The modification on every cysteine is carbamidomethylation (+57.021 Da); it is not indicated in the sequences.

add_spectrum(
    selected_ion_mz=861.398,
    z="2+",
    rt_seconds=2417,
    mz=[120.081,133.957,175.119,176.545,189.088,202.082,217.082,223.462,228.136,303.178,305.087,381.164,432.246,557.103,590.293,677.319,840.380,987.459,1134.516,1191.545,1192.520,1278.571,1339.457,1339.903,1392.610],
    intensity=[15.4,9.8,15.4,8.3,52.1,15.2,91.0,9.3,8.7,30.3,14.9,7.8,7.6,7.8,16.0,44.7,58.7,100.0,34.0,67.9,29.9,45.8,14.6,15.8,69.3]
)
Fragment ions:
- y1, 175.119
- y2, 303.178
- y5, 590.293
- y6, 677.319
- y7, 840.380
- y8, 987.459
- y9, 1134.516
- y10, 1191.545
- y11, 1278.571
- y12, 1392.610
- b2, 217.082
- a2, 189.088
- NS internal, 202.082
- IN internal, 228.136
- imm F, 120.081
Proposed peptide: SEINSGFFYSSAEQR
Conf.: 0.99
Mods: none
Monoisotopic mass: 1720.7693 Da
Explained intensity: 84%
Organism: Sordaria macrospora
Measured neutral mass: 1720.781 Da
Order taken from the database: S1-E2, S11-E13

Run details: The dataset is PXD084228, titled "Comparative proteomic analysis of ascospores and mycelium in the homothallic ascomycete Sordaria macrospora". The sample material stems from Sordaria macrospora. The study compares the proteomes of wild-type Sordaria macrospora sexual spores (ascospores) and vegetative mycelium to understand spore stress resistance. Three biological replicates per stage were analysed by label-free quantitative LC-MS after gel fractionation of each sample. Sample conditions: genotype: wild type; medium: SWG medium. The proteins underwent trypsin digestion. Tandem mass spectra were obtained on Q Exactive HF by means of HCD fragmentation.